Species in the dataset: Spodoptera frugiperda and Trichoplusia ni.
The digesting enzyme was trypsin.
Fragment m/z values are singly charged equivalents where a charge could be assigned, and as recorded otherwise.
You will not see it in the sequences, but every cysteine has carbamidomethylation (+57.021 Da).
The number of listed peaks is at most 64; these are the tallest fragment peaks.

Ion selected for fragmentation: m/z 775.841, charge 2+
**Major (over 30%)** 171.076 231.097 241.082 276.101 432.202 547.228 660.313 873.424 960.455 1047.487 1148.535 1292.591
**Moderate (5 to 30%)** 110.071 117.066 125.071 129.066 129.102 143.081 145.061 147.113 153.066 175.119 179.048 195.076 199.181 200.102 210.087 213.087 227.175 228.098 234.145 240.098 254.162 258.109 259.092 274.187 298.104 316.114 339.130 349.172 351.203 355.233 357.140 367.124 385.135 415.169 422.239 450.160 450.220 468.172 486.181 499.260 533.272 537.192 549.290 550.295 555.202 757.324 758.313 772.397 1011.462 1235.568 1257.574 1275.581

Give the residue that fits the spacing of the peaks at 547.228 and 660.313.
The match is leucine or isoleucine (L/I): gap 113.085, residue mass 113.084.

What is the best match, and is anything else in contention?
EEGSTSSVNIDRPC, 99%

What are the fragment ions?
[(179.05, "y1+"), (276.10, "y2+"), (432.20, "y3+"), (547.23, "y4+"), (660.31, "y5+"), (873.42, "y7+"), (960.46, "y8+"), (1047.49, "y9+"), (1148.54, "y10+"), (1235.57, "y11+"), (1292.59, "y12+"), (259.09, "b2+"), (316.11, "b3+"), (1275.58, "b12+"), (757.32, "y6-NH3+"), (241.08, "b2-H2O+"), (298.10, "b3-H2O+"), (385.14, "b4-H2O+"), (486.18, "b5-H2O+"), (1257.57, "b12-H2O+"), (231.10, "a2+"), (117.07, "int(GS-CO)"), (145.06, "int(GS)"), (254.16, "int(RP)"), (499.26, "int(NIDR)")]

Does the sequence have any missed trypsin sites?
None.

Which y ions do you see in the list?
y1, y2, y3, y4, y5, y7, y8, y9, y10, y11 and y12.